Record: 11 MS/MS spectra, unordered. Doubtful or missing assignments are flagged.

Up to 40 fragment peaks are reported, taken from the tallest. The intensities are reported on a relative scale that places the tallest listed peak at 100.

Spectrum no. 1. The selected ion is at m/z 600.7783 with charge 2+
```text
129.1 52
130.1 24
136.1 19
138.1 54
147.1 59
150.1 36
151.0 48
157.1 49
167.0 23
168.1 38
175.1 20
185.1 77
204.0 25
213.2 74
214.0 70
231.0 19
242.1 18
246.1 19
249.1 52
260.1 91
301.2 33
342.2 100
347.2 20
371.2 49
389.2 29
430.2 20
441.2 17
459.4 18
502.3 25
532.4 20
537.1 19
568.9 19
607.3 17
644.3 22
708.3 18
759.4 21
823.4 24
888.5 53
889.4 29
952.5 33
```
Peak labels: -
Candidate peptides: no peptide assigned

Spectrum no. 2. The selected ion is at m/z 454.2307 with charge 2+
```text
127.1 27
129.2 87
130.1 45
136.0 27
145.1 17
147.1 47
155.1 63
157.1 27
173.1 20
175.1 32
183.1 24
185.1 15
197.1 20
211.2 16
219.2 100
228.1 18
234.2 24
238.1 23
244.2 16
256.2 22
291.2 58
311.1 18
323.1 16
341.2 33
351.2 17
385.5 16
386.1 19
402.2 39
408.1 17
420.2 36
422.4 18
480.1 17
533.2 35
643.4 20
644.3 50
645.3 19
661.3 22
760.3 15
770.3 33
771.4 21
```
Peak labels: 147.1 is y1+, 234.2 is y2+, 291.2 is y3+, 420.2 is y4+, 533.2 is y5+, 661.3 is y6+, 760.3 is y7+, 129.2 is y1-H2O+, 643.4 is y6-H2O+, 219.2 is a2+
Candidate peptides:
- M(+15.99)VQLEGSK, probability 99%
Calculated mass: 906.4481 Da
Intensity explained: 37%
Cleavages seen: 7 of 7
Source protein: 6-phosphogluconate dehydrogenase, decarboxylating (Pgd, P85968)
Protein positions: 309-316

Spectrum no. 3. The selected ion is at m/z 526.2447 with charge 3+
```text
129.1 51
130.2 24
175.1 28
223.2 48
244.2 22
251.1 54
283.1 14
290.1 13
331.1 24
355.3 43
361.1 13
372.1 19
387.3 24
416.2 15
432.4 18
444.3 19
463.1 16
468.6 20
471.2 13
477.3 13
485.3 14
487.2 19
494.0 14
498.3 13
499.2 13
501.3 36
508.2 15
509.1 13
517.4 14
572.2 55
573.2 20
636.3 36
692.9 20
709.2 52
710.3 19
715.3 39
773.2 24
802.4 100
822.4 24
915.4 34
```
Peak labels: 175.1 is y1+, 283.1 is y4++, 636.3 is y5+, 773.2 is y6+, 387.3 is y6++, 416.2 is y10+++, 331.1 is b3+, 223.2 is b4++, 471.2 is b8++, 692.9 is b12-H2O++
Candidate peptides:
- KTTNDMIHAENM(+15.99)R, probability 99%
Calculated mass: 1575.7134 Da
Intensity explained: 23%
Cleavages seen: 6 of 12
Source protein: Moesin (Msn, O35763)
Protein positions: 538-550

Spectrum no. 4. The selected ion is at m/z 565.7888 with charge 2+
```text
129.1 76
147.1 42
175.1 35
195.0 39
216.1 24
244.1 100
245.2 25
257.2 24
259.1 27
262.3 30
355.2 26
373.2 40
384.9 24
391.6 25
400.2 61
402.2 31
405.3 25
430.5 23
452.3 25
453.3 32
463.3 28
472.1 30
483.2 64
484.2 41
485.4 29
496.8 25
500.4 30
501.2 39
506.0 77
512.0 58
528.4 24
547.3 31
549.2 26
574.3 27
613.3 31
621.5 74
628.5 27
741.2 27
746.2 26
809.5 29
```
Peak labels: 147.1 is y1+, 244.1 is y2+, 500.4 is y4+, 628.5 is y5+, 129.1 is y1-H2O+, 355.2 is y3-NH3+, 259.1 is b2-NH3+, 373.2 is b3-NH3+, 613.3 is b5-H2O+, 741.2 is b6-H2O+ or y6+
Candidate peptides:
- QM(+15.99)NLQQQPK, probability 99%
Calculated mass: 1129.5550 Da
Intensity explained: 29%
Cleavages seen: 4 of 8

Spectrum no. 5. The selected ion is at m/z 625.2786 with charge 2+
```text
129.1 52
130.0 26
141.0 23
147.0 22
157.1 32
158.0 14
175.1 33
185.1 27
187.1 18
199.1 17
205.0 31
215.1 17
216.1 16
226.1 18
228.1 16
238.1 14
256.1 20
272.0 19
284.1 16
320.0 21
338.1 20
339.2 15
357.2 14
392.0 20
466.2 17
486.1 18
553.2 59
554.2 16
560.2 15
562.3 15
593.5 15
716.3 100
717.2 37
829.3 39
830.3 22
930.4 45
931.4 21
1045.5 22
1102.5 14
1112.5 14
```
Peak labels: 175.1 is y1+, 338.1 is y2+, 466.2 is y3+, 553.2 is y4+, 716.3 is y5+, 829.3 is y6+, 930.4 is y7+, 1045.5 is y8+, 1102.5 is y9+, 205.0 is b2+, 320.0 is b3+, 157.1 is y1-H2O+, 187.1 is b2-H2O+, 554.2 is y4+ M+1, 717.2 is y5+ M+1, 830.3 is y6+ M+1, 931.4 is y7+ M+1
Candidate peptides:
- M(+15.99)GDTLYSQYR, probability 99%
Calculated mass: 1248.5445 Da
Intensity explained: 55%
Cleavages seen: 9 of 9
Source protein: Embigin (Emb, O88775)
Protein positions: 121-130

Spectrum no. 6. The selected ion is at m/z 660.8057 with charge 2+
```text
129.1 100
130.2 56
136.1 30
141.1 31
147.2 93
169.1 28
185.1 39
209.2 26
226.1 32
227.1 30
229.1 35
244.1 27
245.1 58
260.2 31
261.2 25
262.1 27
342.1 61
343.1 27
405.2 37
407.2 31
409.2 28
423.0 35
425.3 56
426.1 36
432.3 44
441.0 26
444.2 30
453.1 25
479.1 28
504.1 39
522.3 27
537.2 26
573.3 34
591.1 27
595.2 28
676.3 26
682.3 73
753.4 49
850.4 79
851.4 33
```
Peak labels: 147.2 is y1+, 260.2 is y2+, 407.2 is y3+, 595.2 is y5+, 682.3 is y6+, 753.4 is y7+, 850.4 is y8+, 342.1 is b3+, 129.1 is y1-H2O+, 209.2 is b2-H2O+, 453.1 is b4-H2O+, 851.4 is y8+ M+1
Candidate peptides:
- (-17.03)-QDDEPASSTFIK, probability 99%
Calculated mass: 1319.5881 Da
Intensity explained: 40%
Cleavages seen: 8 of 11
Source protein: Small ribosomal subunit protein uS15m (Mrps15, Q5XI37)
Protein positions: 62-73

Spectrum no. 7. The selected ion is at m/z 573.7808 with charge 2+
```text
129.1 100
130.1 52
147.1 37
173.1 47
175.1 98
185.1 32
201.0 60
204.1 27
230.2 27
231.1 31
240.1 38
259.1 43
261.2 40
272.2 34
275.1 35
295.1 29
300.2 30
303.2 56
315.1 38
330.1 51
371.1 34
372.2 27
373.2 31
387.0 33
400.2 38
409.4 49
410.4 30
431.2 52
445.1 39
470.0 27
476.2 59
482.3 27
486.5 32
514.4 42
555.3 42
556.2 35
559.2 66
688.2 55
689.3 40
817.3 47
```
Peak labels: 175.1 is y1+, 303.2 is y2+, 431.2 is y3+, 559.2 is y4+, 688.2 is y5+, 817.3 is y6+, 409.4 is y6++, 259.1 is b2+, 330.1 is b3+, 231.1 is a2+
Candidate peptides:
- (-17.03)-QFAEEQQKR, probability 99%
Calculated mass: 1145.5465 Da
Intensity explained: 32%
Cleavages seen: 7 of 8
Source protein: Synergin gamma (Synrg, Q9JKC9)
Protein positions: 115-123

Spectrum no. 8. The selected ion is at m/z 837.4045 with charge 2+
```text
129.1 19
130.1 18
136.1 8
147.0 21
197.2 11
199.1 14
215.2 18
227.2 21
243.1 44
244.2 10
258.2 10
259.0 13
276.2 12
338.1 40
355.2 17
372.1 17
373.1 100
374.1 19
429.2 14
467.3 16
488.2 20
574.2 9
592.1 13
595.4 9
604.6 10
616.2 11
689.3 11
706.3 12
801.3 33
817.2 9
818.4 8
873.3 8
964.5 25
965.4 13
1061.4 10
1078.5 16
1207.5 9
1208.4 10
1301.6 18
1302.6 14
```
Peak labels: 147.0 is y1+, 276.2 is y2+, 373.1 is y3+, 488.2 is y4+, 616.2 is y5+, 801.3 is y7+, 964.5 is y8+, 1078.5 is y9+, 1207.5 is y10+, 604.6 is y10++, 338.1 is b3+, 467.3 is b4+, 873.3 is b7+, 1301.6 is b11+, 129.1 is y1-H2O+, 258.2 is y2-H2O+, 259.0 is y2-NH3+, 355.2 is y3-H2O+, 1061.4 is y9-NH3+, 595.4 is y10-H2O++, 197.2 is a2+, 136.1 is Y immonium, 374.1 is y3+ M+1, 965.4 is y8+ M+1, 1302.6 is b11+ M+1
Candidate peptides:
- (-17.03)-QILEENYGQKDPEK, probability 99%
Calculated mass: 1672.7944 Da
Intensity explained: 68%
Cleavages seen: 10 of 13
Source protein: Farnesyl pyrophosphate synthase (Fdps, P05369)
Protein positions: 284-297

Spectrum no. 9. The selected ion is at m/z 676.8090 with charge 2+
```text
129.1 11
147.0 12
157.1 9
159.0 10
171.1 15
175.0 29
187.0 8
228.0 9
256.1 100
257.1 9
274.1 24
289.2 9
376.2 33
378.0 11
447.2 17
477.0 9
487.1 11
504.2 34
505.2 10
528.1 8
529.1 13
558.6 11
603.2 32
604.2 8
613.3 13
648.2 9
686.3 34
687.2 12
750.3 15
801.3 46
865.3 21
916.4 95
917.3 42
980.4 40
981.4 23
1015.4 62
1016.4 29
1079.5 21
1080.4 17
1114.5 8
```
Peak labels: 289.2 is y2+, 376.2 is y3+, 504.2 is y4+, 750.3 is y6+, 865.3 is y7+, 980.4 is y8+, 1079.5 is y9+, 274.1 is b3+, 487.1 is y4-NH3+, 256.1 is b3-H2O+, 147.0 is a2+, 157.1 is y1-H2O+ or b2-H2O+, 175.0 is b2+ or y1+, 603.2 is b6+ or y5+, 505.2 is y4+ M+1, 981.4 is y8+ M+1, 1080.4 is y9+ M+1
Candidate peptides:
- SSVVDDM(+15.99)VQSNR, probability 99%
Calculated mass: 1351.6038 Da
Intensity explained: 47%
Cleavages seen: 7 of 11
Source protein: Inositol-3-phosphate synthase 1 (Isyna1, Q6AYK3)
Protein positions: 357-368

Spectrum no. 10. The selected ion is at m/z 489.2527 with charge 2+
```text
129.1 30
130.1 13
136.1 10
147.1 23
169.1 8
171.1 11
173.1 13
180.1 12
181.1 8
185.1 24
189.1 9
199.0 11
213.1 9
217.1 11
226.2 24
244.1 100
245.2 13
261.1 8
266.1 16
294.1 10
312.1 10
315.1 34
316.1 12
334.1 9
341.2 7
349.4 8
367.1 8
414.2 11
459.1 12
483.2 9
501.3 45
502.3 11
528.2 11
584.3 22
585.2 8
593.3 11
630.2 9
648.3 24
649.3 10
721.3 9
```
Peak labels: 147.1 is y1+, 244.1 is y2+, 315.1 is y3+, 414.2 is y4+, 501.3 is y5+, 648.3 is y6+, 217.1 is b2+, 129.1 is y1-H2O+, 226.2 is y2-H2O+, 483.2 is y5-H2O+, 199.0 is b2-H2O+, 312.1 is b3-H2O+, 459.1 is b4-H2O+, 189.1 is a2+, 502.3 is y5+ M+1, 649.3 is y6+ M+1
Candidate peptides:
- ESLM(+15.99)SVAPK, probability 99%
Calculated mass: 976.4899 Da
Intensity explained: 58%
Cleavages seen: 7 of 8
Source protein: 4-aminobutyrate aminotransferase, mitochondrial (Abat, P50554)
Protein positions: 145-153

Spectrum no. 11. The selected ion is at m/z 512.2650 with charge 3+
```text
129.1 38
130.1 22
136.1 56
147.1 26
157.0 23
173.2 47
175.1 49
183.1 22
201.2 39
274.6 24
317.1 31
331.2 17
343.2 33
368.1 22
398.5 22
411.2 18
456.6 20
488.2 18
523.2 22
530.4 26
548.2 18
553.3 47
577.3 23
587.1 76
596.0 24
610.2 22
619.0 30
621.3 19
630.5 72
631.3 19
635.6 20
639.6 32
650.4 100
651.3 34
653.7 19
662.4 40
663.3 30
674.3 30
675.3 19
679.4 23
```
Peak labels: 175.1 is y1+, 343.2 is y3+, 553.3 is y5+, 650.4 is y6+, 201.2 is b2+, 619.0 is y11-H3PO4++, 662.4 is y12-H3PO4++, 183.1 is b2-H2O+, 173.2 is a2+, 651.3 is y6+ M+1
Candidate peptides:
- LSLSRM(+15.99)T(+79.97)PPLPAR, probability 80%
- LSLS(+79.97)RM(+15.99)TPPLPAR, probability 15%
Source protein: Glial fibrillary acidic protein (Gfap, P47819)
Protein positions: 35-47

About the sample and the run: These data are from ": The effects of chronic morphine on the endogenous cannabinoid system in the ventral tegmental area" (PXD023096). The specimen is from Rattus norvegicus. The peptides were measured on Orbitrap Fusion Lumos. Fragment m/z values are accurate only to about 0.5.